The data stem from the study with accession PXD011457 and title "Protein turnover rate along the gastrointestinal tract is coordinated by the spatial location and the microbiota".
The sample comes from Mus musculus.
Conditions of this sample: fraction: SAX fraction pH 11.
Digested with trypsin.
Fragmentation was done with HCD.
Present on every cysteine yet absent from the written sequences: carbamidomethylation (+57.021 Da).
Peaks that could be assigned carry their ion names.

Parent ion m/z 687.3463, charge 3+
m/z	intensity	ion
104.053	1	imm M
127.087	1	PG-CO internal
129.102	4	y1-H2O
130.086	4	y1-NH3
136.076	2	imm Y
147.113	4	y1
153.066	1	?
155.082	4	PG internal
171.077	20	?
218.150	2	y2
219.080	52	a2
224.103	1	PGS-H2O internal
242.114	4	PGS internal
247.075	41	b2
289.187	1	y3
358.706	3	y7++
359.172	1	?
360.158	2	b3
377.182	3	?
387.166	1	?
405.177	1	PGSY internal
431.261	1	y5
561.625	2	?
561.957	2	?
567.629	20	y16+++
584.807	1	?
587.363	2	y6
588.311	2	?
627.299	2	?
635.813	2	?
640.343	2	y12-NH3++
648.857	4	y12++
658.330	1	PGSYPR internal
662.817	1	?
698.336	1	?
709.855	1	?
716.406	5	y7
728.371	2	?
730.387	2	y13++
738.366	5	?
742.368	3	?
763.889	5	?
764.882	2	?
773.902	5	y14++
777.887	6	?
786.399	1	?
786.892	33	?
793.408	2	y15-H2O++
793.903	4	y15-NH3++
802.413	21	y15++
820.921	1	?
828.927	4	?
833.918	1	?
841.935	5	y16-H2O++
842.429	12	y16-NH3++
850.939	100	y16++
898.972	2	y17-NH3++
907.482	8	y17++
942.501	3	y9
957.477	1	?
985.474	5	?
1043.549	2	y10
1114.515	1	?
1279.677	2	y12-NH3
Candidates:
1. DMLPGSYPRTPEERAAAAK (confidence 99%)
PTMs: none
Formula: C88H142N26O29S
Theoretical neutral mass: 2059.0157 Da
Mass error: +0.7 ppm
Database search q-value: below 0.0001
Measured neutral mass: 2059.017 Da
Residues the ladder does not order: D1-M2, P8-R9, P11-E12